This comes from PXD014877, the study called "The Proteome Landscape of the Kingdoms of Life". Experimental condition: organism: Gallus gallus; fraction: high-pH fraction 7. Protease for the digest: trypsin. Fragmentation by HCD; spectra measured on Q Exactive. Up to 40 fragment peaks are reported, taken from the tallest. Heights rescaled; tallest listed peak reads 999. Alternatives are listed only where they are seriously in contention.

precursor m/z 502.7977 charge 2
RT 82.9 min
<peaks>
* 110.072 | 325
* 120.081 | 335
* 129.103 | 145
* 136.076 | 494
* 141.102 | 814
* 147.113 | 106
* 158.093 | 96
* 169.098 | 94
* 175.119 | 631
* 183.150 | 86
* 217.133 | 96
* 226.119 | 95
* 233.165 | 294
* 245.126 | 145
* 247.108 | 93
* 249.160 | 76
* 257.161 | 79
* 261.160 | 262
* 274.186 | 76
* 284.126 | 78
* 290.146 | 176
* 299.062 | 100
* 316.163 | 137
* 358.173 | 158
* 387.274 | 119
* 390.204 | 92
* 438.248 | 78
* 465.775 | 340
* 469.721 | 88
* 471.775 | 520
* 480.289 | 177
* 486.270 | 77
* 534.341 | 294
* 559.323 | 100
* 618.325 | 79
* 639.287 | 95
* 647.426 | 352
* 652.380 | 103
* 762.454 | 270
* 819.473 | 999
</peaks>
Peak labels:
175.119: y1
274.186: y2
387.274: y3
534.341: y4
647.426: y5
762.454: y6
819.473: y7
358.173: b3
618.325: b5
158.093: y1-NH3
257.161: y2-NH3
226.119: b2-NH3
233.165: int. IF-CO
261.160: int. IF
120.081: imm F
ID: [+57.0215]-KGDIFLVR
Match probability: 50%
Next best: [+57.0215]-KGDLFLVR (confidence 20%); K[+57.0215]GDLFLVR (confidence 15%)
Observed mass: 1003.581 Da